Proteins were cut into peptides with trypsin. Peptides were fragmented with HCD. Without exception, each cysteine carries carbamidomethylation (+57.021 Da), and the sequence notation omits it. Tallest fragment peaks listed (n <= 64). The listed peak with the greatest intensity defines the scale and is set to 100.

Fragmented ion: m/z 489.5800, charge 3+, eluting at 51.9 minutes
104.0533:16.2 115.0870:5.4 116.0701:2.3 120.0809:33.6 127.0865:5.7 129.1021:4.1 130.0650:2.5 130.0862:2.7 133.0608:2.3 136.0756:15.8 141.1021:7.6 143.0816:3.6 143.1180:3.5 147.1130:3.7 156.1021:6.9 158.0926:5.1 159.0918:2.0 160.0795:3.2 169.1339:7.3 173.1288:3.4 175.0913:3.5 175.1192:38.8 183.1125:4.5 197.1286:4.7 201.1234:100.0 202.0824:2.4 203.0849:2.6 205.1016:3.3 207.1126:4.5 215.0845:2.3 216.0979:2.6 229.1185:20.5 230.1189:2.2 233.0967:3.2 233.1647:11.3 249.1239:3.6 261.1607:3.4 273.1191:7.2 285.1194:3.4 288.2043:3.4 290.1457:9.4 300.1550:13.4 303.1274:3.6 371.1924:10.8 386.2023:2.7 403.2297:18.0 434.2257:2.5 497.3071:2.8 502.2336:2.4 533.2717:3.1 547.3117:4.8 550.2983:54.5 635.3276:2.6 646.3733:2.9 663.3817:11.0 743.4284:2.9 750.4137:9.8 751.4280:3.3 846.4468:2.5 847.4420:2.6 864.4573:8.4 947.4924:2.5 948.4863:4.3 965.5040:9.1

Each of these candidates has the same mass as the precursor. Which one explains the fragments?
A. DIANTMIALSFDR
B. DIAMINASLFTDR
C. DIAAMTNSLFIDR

Final answer: C, DIAAMTNSLFIDR. The b and y ion matches total 4 for A, 4 for B and 12 for C.

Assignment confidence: 0.99
Fragment assignments: y(1) 175.1192, y(2) 290.1457, y(3) 403.2297, y(4) 550.2983, y(5) 663.3817, y(6) 750.4137, y(7) 864.4573, y(8) 965.5040, b(2) 229.1185, b(3) 300.1550, b(4) 371.1924, b(5) 502.2336, y(1)-NH3 158.0926, y(2)-NH3 273.1191, y(3)-NH3 386.2023, y(4)-NH3 533.2717, y(7)-H2O 846.4468, y(8)-H2O 947.4924, y(8)-NH3 948.4863, a(2) 201.1234, internal AA-CO 115.0870, internal AA 143.0816, internal AM-CO 175.0913, internal NS 202.0824, internal AM 203.0849, internal MT-CO 205.1016, internal MT-H2O 215.0845, internal TN 216.0979, internal MT 233.0967, internal LF-CO 233.1647, internal LF 261.1607, internal TNS-H2O 285.1194, internal TNS 303.1274, imm(M) 104.0533, imm(F) 120.0809